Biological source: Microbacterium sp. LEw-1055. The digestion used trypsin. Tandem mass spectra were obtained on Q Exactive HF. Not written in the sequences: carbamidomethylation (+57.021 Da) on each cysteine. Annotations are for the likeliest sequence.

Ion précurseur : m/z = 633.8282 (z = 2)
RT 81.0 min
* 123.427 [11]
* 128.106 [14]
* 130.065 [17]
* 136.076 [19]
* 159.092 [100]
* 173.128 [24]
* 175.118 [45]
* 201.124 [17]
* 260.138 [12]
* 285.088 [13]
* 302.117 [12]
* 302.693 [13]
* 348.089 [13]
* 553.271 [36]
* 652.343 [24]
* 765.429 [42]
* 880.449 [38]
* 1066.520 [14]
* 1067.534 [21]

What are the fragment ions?
y1 +R (175.12), y4 +YQS (553.27), y5 +V (652.34), y6 +L (765.43), y7 +D (880.45), y8 +W (1066.52), b2 +VT (201.12), a2 (173.13), imm. Y (136.08), imm. W (159.09)

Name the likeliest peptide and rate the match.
{"VTWDLVYQSR": "very high"}

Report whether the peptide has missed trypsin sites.
None present.